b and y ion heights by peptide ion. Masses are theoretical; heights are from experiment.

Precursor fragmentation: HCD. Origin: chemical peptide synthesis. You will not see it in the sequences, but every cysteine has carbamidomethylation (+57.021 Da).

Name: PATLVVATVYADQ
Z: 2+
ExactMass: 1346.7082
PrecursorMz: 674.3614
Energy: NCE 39
Mass      Int.      annotation
147.076   100       y1
169.097   15        b2
262.103   50        y2
270.145   38        b3
383.229   43        b4
482.297   42        b5
496.204   7         y4
581.366   15        b6
//

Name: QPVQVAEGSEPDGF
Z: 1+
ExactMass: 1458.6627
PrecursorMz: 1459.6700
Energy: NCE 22
Mass      Int.      annotation
435.187   13        y4
564.230   14        y5
623.351   14        b6
752.394   26        b7
837.326   37        y8
896.447   15        b9
908.363   38        y9
1025.490  100       b10
1135.490  19        y11
1237.570  19        b12
//

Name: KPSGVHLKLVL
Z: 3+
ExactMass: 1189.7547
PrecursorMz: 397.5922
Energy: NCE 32
Mass      Int.      annotation
132.102   100       y1
157.097   21        b3(2+)
226.155   12        b2
231.170   35        y2
293.220   1         y5(2+)
303.672   13        b6(2+)
313.187   30        b3
344.254   2         y3
360.214   41        b7(2+)
361.750   14        y6(2+)
370.208   4         b4
411.284   1         y7(2+)
424.261   32        b8(2+)
439.795   4         y8(2+)
469.277   19        b5
472.349   9         y4
480.803   23        b9(2+)
483.311   10        y9(2+)
530.337   4         b10(2+)
531.837   26        y10(2+)
585.433   7         y5
606.336   8         b6
719.420   29        b7
722.492   7         y6
821.561   1         y7
847.515   2         b8
878.582   2         y8
960.599   1         b9
965.614   5         y9
//

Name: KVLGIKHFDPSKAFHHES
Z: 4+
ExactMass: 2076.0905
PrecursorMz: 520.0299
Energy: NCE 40
Mass      Int.      annotation
106.050   28        y1
228.171   10        b2
235.092   3         y2
243.110   3         y6(3+)
255.109   2         y4(2+)
328.643   4         y5(2+)
341.255   5         b3
364.162   5         y6(2+)
372.151   100       y3
398.276   6         b4
428.209   11        y7(2+)
471.725   9         y8(2+)
480.221   3         y12(3+)
509.210   38        y4
511.360   7         b5
519.808   13        b9(2+)
520.251   59        y9(2+)
577.765   4         y10(2+)
650.339   5         y17(3+)
651.299   5         y11(2+)
656.279   20        y5
719.829   10        y12(2+)
727.316   30        y6
783.876   3         y13(2+)
855.411   14        y7
868.929   3         y15(2+)
925.471   3         y16(2+)
942.443   14        y8
1038.609  2         b9
1039.496  20        y9
1154.522  3         y10
1301.591  3         y11
//